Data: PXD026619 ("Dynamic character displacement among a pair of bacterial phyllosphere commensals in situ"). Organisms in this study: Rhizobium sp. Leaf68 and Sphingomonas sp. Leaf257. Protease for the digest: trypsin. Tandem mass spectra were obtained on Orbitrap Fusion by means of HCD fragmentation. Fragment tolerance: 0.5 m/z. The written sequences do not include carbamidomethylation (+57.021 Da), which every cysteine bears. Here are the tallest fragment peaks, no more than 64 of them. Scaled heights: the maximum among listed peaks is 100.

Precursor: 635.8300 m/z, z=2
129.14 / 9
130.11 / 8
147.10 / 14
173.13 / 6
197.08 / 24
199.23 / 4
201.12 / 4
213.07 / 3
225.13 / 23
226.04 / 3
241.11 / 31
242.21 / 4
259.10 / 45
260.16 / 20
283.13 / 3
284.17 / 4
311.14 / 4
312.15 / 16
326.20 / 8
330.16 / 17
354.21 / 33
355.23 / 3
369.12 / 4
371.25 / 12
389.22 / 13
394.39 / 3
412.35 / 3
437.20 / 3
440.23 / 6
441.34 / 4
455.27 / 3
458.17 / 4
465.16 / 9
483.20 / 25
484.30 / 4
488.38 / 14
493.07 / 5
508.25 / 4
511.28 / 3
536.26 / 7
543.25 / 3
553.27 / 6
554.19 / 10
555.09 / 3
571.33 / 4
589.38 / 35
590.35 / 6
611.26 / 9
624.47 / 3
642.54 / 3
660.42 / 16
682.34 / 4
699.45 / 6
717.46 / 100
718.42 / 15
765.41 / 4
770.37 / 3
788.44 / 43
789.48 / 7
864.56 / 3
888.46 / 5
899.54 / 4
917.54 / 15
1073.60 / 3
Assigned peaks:
* 147.10 = y1
* 260.16 = y2
* 389.22 = y3
* 488.38 = y4
* 589.38 = y5
* 660.42 = y6
* 717.46 = y7
* 788.44 = y8
* 917.54 = y9
* 225.13 = b2
* 354.21 = b3
* 483.20 = b4
* 554.19 = b5
* 611.26 = b6
* 682.34 = b7
* 129.14 = y1-H2O
* 371.25 = y3-H2O
* 699.45 = y7-H2O
* 770.37 = y8-H2O
* 899.54 = y9-H2O
* 465.16 = b4-H2O
* 536.26 = b5-H2O
* 765.41 = b8-H2O
* 864.56 = b9-H2O
* 197.08 = a2
* 326.20 = a3
* 455.27 = a4
* 355.23 = b3 isotope
* 484.30 = b4 isotope
* 555.09 = b5 isotope
* 590.35 = y5 isotope
* 718.42 = y7 isotope
* 789.48 = y8 isotope
Candidate peptides:
#1 [-17.0265]-QLEEAGATVELK - 0.99
Precursor mass error: +0.2 ppm; Protein: Large ribosomal subunit protein bL12 (rplL, A0A147J0E5); Residues: 113-124; Observed mass: 1269.645 Da